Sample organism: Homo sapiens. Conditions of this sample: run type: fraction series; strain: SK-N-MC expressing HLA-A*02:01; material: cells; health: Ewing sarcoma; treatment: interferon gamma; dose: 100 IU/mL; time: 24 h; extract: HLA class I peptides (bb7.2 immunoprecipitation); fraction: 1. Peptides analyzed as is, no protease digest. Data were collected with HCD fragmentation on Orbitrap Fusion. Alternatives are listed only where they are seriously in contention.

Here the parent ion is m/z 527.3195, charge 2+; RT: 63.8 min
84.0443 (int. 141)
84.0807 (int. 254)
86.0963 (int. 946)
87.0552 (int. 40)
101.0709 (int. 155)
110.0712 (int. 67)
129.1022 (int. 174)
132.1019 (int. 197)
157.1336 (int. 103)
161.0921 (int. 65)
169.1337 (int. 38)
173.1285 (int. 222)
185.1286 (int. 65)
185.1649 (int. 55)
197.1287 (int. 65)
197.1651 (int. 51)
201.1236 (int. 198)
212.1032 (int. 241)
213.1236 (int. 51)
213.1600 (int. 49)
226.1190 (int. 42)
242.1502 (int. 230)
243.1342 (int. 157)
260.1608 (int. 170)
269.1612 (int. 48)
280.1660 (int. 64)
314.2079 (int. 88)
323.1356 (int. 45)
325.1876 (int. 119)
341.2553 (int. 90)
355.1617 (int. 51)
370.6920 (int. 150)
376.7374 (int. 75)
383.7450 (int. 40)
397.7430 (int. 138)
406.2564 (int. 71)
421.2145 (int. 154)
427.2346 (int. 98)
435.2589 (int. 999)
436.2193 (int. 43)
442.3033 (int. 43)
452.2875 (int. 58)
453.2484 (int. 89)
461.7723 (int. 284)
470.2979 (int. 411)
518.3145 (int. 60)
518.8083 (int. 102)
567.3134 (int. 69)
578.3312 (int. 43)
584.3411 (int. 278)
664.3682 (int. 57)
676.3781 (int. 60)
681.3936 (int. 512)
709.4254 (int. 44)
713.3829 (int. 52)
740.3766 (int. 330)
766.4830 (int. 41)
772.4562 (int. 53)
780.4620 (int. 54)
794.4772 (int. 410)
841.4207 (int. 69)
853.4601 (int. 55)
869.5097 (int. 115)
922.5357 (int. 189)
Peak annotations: y1 +L 132.1019, y2 +Q 260.1608, y5 +PNI 584.3411, y6 +E 713.3829, b3 +KVL 341.2553, b4 +E 470.2979, b6 +PN 681.3936, b7 +I 794.4772, b7^2+ 397.7430, b8 +Q 922.5357, b8^2+ 461.7723, y2-H2O 242.1502, y2-NH3 243.1342, y5-NH3 567.3134, b4-H2O 452.2875, b6-NH3 664.3682, a4 442.3033, a7 766.4830, prec-H2O^2+ 518.3145, prec-NH3^2+ 518.8083, int. VL-CO 185.1649, int. PN 212.1032, int. VL 213.1600, int. PNI 325.1876, int. PNIQ 453.2484, Imm-E-H2O 84.0443, Imm-K-NH3 84.0807, Imm-L/I 86.0963, Imm-N 87.0552, Imm-Q 101.0709
Possible identities:
1) KVLEPNIQL | 99%
Monoisotopic mass: 1052.6230 Da
Intensity explained: 59%
Species: Homo sapiens
Observed mass: 1052.624 Da
Residues the ladder does not order: K1-L3, P5-N6